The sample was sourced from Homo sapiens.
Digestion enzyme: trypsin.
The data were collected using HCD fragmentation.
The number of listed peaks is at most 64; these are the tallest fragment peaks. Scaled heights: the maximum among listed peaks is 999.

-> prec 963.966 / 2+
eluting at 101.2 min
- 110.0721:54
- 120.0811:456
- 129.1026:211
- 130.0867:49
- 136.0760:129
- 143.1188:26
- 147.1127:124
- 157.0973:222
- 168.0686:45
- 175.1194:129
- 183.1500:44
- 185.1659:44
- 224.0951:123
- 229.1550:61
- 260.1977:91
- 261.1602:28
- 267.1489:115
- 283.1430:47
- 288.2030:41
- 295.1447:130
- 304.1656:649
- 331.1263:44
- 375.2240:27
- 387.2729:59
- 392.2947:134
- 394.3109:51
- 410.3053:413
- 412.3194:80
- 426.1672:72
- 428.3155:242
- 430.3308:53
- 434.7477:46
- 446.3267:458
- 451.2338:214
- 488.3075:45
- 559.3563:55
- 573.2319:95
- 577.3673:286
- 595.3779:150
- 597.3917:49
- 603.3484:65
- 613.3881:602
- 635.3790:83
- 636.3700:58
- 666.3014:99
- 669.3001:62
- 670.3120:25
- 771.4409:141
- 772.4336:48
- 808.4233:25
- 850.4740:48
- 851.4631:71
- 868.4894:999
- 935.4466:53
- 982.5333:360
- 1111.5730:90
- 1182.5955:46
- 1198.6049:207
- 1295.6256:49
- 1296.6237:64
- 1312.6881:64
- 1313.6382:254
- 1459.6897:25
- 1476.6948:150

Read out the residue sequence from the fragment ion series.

Taking the precursor at m/z 963.966 with its charge of 2+, we get a neutral mass of 1925.917 Da.

With water plus a proton (19.018) as the starting point, the y ladder from the C-terminus reads:
y1 175.1194: +156.1016 = R
y2 288.2030: +113.0836 = L/I
y3 387.2729: +99.0699 = V
y5 603.3484: +216.0755 = possibly D + T, or E + S (order not shown)
y7 771.4409: +168.0925 = possibly A + P (order not shown)
y8 868.4894: +97.0485 = P
y9 982.5333: +114.0439 = N
y10 1111.5730: +129.0397 = E
y11 1198.6049: +87.0319 = S
y12 1313.6382: +115.0333 = D
y13 1476.6948: +163.0566 = Y
From the last y ion to the intact peptide (MH+): 450.23 = a stretch of undetermined residues

b ions in order from the N-terminus, measured from a proton (1.007):
b(n) 157.0973: +156.0900 = possibly R, or G + V (order not shown)
b(n) 304.1656: +147.0683 = F
b(n) 451.2338: +147.0682 = F

These steps get as far as {156.0900}FFYDSENP{168.0925}{216.0755}VLR, leaving the gaps open. Mass does not tell L from I, so L stands for either.

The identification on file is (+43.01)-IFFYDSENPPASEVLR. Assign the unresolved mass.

(+43.01)-I weighs 156.090, for the gap of 156.0900.
PA weighs 168.090, for the gap of 168.0925.
SE weighs 216.075, for the gap of 216.0755.
Total: 1925.916 Da calculated, 1925.917 Da from the precursor.

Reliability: firm
Peaks accounted for:
F immonium: 120.0811
a1+: 129.1026
Y immonium: 136.0760
b1+: 157.0973
y1+: 175.1194
int(FF-CO): 267.1489
y2+: 288.2030
int(FF): 295.1447
b2+: 304.1656
int(SEN): 331.1263
y3+: 387.2729
int(FYD): 426.1672
y8++: 434.7477
b3+: 451.2338
int(FFYD): 573.2319
y5+: 603.3484
y7+: 771.4409
y8-H2O+: 850.4740
y8-NH3+: 851.4631
y8+: 868.4894
y9+: 982.5333
y10+: 1111.5730
y11+: 1198.6049
y12-H2O+: 1295.6256
y12-H2O+ isotope: 1296.6237
y12+: 1313.6382
y13+: 1476.6948